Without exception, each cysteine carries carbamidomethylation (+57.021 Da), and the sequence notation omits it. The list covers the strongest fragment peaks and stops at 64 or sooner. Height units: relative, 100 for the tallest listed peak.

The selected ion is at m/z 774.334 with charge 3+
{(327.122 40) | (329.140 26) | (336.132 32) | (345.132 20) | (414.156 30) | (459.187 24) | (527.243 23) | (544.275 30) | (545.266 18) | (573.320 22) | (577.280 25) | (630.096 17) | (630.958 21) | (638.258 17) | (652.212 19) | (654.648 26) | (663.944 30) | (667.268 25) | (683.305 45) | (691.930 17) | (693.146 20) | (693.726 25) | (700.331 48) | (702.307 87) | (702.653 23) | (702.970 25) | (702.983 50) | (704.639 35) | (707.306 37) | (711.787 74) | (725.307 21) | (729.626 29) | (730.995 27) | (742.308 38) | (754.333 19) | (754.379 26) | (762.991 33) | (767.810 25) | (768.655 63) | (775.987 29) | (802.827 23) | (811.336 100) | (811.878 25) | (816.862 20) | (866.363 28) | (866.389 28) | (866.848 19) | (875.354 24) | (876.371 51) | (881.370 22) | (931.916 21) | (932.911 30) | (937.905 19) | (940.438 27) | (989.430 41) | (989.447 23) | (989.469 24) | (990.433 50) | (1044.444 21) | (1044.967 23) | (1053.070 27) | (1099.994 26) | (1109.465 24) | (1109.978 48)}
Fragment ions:
ion	m/z
y10++	711.787
y12++	811.336
y13++	875.354
y14++	931.916
y16+++	702.307
b4	459.187
b6	700.331
y9-H2O++	638.258
y12-NH3++	802.827
y13-H2O++	866.363
y13-NH3++	866.848
y16-NH3++	1044.444
b6-NH3	683.305
b7-NH3	754.333
prec-NH3+++	768.655
Candidate: DTQNLQAQEEEREFY[+79.9663]NAR
P(correct): 0.60
Measured neutral mass: 2319.980 Da

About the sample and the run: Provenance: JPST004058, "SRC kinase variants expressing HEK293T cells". Organism: Homo sapiens. Sample details: strain: HEK293T; material: cell lysate; extract: TiO2 phosphopeptide enrichment. For digestion, trypsin was used.